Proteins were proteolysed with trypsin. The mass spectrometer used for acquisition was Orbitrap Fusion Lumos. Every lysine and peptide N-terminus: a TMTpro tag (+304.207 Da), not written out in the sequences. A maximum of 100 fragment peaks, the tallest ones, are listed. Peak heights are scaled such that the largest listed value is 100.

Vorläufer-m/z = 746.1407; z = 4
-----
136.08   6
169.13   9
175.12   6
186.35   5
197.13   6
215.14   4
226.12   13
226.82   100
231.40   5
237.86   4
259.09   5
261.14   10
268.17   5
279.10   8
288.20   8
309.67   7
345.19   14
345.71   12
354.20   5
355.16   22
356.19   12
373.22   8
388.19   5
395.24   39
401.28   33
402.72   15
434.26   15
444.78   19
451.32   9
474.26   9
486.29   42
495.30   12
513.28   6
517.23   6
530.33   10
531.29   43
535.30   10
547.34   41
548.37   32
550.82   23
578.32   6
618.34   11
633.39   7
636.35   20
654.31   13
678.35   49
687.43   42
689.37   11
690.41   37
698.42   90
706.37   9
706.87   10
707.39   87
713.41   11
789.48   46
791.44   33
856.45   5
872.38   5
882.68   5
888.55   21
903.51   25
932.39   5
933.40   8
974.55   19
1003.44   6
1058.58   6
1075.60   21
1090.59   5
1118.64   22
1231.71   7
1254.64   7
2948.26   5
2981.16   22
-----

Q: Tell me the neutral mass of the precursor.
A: 2980.534 Da, i.e. (m/z − 1.00728) × 4.

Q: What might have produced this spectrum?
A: TQ(+0.98)TAPVATPQELADYDAIIFGTPTR, 0.98

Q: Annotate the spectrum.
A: immonium Y 136.08, y1 175.12, int. APV 268.17, int. PQE 355.16, y3-NH3 356.19, y3 373.22, y4 474.26, y5-H2O 513.28, y5 531.29, b2 535.30, b3-H2O 618.34, b3 636.35, int. PQELAD 654.31, y6 678.35, b4-H2O 689.37, b4 707.39, y7 791.44, b6 903.51, b7 974.55, b8 1075.60, y10 1090.59

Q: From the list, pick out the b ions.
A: b2, b3, b4, b6, b7 and b8.

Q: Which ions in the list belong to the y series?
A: y1, y3, y4, y5, y6, y7 and y10.

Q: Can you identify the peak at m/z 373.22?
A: The m/z 373.22 peak is y3, meaning the last 3 residues (PTR), charge 1+.